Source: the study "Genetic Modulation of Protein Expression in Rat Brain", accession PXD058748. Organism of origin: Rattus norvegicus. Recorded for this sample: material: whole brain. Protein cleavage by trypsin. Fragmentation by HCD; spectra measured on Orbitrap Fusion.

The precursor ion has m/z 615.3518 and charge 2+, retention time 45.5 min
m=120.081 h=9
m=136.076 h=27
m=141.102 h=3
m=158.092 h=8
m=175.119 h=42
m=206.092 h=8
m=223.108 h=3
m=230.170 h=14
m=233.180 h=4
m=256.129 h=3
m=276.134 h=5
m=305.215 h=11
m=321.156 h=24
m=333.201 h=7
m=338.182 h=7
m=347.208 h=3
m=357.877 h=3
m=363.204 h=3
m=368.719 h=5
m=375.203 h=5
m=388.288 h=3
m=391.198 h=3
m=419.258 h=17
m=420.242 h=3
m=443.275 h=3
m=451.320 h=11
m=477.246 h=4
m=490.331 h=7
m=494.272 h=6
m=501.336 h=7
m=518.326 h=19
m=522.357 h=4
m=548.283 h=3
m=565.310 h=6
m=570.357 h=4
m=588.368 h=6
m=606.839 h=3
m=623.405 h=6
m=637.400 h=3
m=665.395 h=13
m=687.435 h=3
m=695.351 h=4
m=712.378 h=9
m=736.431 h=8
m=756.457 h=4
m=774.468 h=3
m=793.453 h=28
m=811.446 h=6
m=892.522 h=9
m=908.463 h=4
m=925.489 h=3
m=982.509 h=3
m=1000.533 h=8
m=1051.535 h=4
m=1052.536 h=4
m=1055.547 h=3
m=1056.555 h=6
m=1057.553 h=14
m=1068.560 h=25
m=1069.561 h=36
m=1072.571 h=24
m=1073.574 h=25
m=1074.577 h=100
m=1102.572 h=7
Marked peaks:
mz,ion
175.119,y1
338.182,y2
494.272,y4
565.310,y5
712.378,y6
811.446,y7
419.258,b1
518.326,b2
665.395,b3
736.431,b4
793.453,b5
892.522,b6
158.092,y1-NH3
321.156,y2-NH3
477.246,y4-NH3
548.283,y5-NH3
695.351,y6-NH3
490.331,a2
637.400,a3
606.839,parent-NH3++
276.134,int. FAG
375.203,int. VFAG
391.198,int. AGVY
120.081,imm. F
136.076,imm. Y
305.215,tag ion
Proposed peptide: (tmtpro)-NVFAGVYR
How sure: confident
Mods: a TMTpro tag on the N-terminus | Chemical formula: C51[13C]7H89N13[15N]2O14 | Monoisotopic mass: 1228.6889 Da | Precursor mass error: +0.1 ppm | Matched intensity: 43% | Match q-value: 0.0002 | Taxon: Rattus norvegicus | Residues the ladder does not order: none